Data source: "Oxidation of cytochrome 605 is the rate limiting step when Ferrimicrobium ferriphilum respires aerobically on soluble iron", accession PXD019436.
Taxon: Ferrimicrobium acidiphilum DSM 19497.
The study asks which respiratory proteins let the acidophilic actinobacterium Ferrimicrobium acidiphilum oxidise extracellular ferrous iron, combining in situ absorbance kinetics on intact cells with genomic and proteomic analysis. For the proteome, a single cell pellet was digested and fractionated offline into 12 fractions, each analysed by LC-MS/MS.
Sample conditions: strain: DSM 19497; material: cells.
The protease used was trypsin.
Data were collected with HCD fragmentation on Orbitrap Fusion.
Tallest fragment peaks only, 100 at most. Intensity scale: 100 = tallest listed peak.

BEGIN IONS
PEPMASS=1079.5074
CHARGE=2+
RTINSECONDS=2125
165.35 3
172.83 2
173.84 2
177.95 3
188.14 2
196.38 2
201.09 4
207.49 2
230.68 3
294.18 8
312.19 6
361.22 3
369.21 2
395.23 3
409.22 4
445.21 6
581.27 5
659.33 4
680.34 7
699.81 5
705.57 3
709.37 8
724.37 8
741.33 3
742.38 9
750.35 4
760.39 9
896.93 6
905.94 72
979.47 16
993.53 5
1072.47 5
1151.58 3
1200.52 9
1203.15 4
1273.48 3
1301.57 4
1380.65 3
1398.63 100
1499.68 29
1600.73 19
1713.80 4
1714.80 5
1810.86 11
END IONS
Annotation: b2 at 201.09; int. PLT-H2O at 294.18; int. PLT at 312.19; y3 at 409.22; b4 at 445.21; y5 at 581.27; b6 at 659.33; y6 at 680.34; y13++ at 699.81; y14-H2O++ at 741.33; b7-H2O at 742.38; y14++ at 750.35; b7 at 760.39; y17-H2O++ at 896.93; y17++ at 905.94; y18++ at 979.47; y9 at 1072.47; y11 at 1200.52; y12 at 1301.57; y13 at 1398.63; y14 at 1499.68; y15 at 1600.73; y16 at 1713.80; y16 iso1 at 1714.80; y17 at 1810.86
What it could be: {"EAFPLTTPTGANYDVGDYAR": "near certain"}
Molecular formula: C96H140N24O33
Monoisotopic mass: 2157.0015 Da
Precursor error: -0.6 ppm
Intensity explained: 85%
Cleavages seen: 12 of 19
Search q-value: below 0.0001
Source protein: Carbon monoxide dehydrogenase large chain (cutL3, A0A0D8FVU5)
Organism: Ferrimicrobium acidiphilum
Measured neutral mass: 2157.000 Da
Residues whose order the peaks leave open: E1-A2, G10-A11, N12-D14, G16-D17, Y18-R20